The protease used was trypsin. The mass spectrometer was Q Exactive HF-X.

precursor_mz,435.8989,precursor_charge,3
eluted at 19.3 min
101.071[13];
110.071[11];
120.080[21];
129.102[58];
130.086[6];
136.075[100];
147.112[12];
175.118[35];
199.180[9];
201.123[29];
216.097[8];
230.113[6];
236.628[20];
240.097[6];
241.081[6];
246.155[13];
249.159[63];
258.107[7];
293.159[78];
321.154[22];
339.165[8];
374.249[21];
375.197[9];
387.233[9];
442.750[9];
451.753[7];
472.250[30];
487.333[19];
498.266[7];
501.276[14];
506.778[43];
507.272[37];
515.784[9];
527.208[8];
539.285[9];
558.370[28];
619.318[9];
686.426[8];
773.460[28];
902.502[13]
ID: DLKSKDFPEAR
ID confidence: 99%
Modifications: none; Elemental formula: C57H92N16O19; Mass error: +1.8 ppm; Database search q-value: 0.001; Observed mass: 1304.675 Da; Order taken from the database: D1-L2, K3-D6
Explained peaks:
  175.118 y(1)
  246.155 y(2)
  375.197 y(3)
  472.250 y(4)
  236.628 y(4)++
  619.318 y(5)
  539.285 y(9)++
  201.123 a(2)
  120.080 immonium F
Likely interfering peptide: YIQESQALAKR, 3+, precursor 436.24. Ions: y(3) 374.249, y(4) 487.333, y(5) 558.370, y(6) 686.426, y(7) 773.460, y(8) 902.502